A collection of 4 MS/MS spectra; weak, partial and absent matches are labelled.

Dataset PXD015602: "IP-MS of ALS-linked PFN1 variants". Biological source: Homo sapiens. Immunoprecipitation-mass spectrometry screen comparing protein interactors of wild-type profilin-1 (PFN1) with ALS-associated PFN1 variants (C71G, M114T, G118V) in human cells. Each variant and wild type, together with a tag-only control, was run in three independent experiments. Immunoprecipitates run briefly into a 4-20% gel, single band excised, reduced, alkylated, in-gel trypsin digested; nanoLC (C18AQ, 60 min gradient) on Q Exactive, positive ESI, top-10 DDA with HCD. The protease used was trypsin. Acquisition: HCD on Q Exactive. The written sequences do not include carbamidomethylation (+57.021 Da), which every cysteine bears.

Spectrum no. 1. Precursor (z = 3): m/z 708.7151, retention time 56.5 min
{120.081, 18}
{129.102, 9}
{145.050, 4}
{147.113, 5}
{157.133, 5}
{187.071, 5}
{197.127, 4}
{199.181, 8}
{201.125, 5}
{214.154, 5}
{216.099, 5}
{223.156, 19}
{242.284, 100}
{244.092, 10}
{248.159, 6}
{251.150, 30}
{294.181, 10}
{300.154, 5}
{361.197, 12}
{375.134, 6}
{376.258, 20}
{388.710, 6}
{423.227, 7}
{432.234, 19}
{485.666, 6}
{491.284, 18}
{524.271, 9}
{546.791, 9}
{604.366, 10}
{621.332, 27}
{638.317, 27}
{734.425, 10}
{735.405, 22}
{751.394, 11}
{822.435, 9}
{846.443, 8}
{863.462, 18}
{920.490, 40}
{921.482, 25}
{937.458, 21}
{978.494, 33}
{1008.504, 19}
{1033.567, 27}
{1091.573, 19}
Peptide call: HLQIEIEGLIDQMIDKTK, probability 0.99
Calculated mass: 2123.1296 Da
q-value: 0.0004
Assigned peaks: y(1) = 147.113, y(2) = 248.159, y(3) = 376.258, y(4) = 491.284, y(5) = 604.366, y(6) = 735.405, y(8) = 978.494, y(9) = 1091.573, b(2) = 251.150, b(5) = 621.332, b(6) = 734.425, b(7) = 863.462, b(7)^2 = 432.234, b(8) = 920.490, b(9) = 1033.567, y(1)-18 = 129.102, b(3)-18 = 361.197, b(7)-17 = 846.443, b(7)-18^2 = 423.227, a(2) = 223.156, internal EG = 187.071, internal DQ-28 = 216.099, internal DQ = 244.092, internal IEG = 300.154, internal DQM = 375.134

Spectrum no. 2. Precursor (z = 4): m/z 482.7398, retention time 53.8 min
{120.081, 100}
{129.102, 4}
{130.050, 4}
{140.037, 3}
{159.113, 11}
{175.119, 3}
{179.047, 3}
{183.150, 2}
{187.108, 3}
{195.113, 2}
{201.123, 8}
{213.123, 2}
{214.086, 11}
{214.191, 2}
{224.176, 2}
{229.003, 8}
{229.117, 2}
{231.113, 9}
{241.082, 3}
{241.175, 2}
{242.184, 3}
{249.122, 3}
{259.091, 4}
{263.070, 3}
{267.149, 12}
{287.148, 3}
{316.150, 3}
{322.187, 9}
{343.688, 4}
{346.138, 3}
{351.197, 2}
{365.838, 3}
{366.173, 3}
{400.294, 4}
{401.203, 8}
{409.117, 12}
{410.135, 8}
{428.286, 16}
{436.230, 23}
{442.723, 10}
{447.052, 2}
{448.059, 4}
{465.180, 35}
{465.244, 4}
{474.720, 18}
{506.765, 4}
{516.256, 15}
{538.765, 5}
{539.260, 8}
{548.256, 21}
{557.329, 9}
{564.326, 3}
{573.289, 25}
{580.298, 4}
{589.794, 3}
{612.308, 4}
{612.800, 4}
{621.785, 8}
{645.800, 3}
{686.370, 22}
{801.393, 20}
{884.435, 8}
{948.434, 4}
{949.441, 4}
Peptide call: KLSVEEFFM[Oxidation]DLHNFR, probability 0.99
Calculated mass: 1926.9298 Da
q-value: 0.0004
Assigned peaks: y(1) = 175.119, y(2) = 322.187, y(3) = 436.230, y(4) = 573.289, y(4)^2 = 287.148, y(6) = 801.393, y(6)^2 = 401.203, y(7) = 948.434, y(7)^2 = 474.720, y(8)^2 = 548.256, y(8)^3 = 365.838, b(2) = 242.184, b(4) = 428.286, b(5) = 557.329, b(6) = 686.370, b(6)^2 = 343.688, b(10)^2 = 621.785, y(7)-64 = 884.435, y(7)-64^2 = 442.723, y(8)-64^2 = 516.256, b(2)-18 = 224.176, a(2) = 214.191, a(4) = 400.294, internal SV-28 = 159.113, internal SV = 187.108, internal LS = 201.123, internal VE = 229.117, internal EE-18 = 241.082, internal EE = 259.091, internal M[Oxidation]D = 263.070, internal SVE = 316.150, internal FM[Oxidation]D = 410.135, immonium F = 120.081, y(8)^3 iso1 = 366.173, y(7) iso1 = 949.441

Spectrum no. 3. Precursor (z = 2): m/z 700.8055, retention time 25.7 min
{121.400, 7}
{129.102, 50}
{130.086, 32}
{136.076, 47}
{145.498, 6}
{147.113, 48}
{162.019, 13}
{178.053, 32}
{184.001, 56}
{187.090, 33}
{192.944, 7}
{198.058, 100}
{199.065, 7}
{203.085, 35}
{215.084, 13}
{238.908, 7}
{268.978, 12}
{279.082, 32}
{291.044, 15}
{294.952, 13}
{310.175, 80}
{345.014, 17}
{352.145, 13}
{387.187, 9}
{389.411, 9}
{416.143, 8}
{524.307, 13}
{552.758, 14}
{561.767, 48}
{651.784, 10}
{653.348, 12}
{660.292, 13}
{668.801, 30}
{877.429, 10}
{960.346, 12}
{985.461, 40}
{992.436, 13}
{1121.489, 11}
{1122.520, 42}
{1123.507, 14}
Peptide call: MM[Oxidation]HSNMETLYK, probability 0.55 or M[Oxidation]MHSNMETLYK, probability 0.40
The peaks do not settle the modification site.
Assigned peaks (first sequence): y(1) = 147.113, y(2) = 310.175, y(4) = 524.307, y(5) = 653.348, y(8) = 985.461, y(9) = 1122.520, y(9)^2 = 561.767, b(2) = 279.082, b(3) = 416.143, y(1)-18 = 129.102, y(1)-17 = 130.086, y(9)-18^2 = 552.758, b(2)-64 = 215.084, b(3)-64 = 352.145, precursor-64^2 = 668.801, immonium Y = 136.076

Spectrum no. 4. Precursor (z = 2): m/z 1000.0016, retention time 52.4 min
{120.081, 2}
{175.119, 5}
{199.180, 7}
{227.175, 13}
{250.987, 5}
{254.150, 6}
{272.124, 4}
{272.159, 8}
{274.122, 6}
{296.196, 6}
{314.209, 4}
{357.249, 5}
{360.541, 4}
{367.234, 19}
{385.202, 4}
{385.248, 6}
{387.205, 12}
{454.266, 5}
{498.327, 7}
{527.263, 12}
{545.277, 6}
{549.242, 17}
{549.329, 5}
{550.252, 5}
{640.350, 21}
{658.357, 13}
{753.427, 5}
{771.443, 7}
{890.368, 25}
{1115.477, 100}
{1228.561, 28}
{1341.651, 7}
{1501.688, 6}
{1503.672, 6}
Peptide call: LLSALCILPQPEDMNER, probability 0.99
Calculated mass: 1997.9914 Da
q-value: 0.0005
Assigned peaks: y(1) = 175.119, y(4) = 549.242, y(7) = 890.368, y(9) = 1115.477, y(10) = 1228.561, y(11) = 1341.651, y(12) = 1501.688, b(2) = 227.175, b(3) = 314.209, b(4) = 385.248, b(5) = 498.327, b(6) = 658.357, b(7) = 771.443, b(3)-18 = 296.196, b(4)-18 = 367.234, b(6)-18 = 640.350, b(7)-18 = 753.427, a(2) = 199.180, a(4) = 357.249, internal LSA-18 = 254.150, internal LSA = 272.159, internal LC = 274.122, internal LCI = 387.205